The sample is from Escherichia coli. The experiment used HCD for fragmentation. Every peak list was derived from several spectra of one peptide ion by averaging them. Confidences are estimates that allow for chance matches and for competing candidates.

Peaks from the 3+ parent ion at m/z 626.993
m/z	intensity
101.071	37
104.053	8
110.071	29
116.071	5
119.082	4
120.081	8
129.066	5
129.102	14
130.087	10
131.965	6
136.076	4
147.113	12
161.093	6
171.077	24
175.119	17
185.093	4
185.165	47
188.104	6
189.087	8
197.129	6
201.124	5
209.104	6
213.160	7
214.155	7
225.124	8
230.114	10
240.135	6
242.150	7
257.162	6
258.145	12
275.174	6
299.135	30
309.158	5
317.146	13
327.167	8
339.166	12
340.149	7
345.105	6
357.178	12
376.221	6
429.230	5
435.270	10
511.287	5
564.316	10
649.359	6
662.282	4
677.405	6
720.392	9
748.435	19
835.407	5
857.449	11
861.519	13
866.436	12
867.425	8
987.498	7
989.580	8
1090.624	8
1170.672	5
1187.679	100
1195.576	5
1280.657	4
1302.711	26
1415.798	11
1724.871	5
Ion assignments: 101.071 (Imm-Q), 104.053 (Imm-M), 120.081 (Imm-F), 171.077 (b2-CH4SO), 175.119 (y1), 299.135 (int(STQ-H2O)), 309.158 (int(PTQ-H2O)), 317.146 (int(STQ)), 327.167 (int(PTQ)), 357.178 (int(QLD)), 435.270 (y3), 511.287 (int(PTQLA)), 564.316 (y4), 677.405 (y5), 748.435 (y6), 857.449 (y15-H2O++), 861.519 (y7), 989.580 (y8), 1090.624 (y9), 1170.672 (y10-NH3), 1187.679 (y10), 1302.711 (y11), 1415.798 (y12)
Ranking:
- M(ox)STQLDPTQLAIEFLR	0.99
PTMs: oxidation on M1; Calculated mass: 1877.9557 Da; Explained intensity: 53%; Protein's organism: Escherichia coli; Order taken from the database: M1-Q4, F14-L15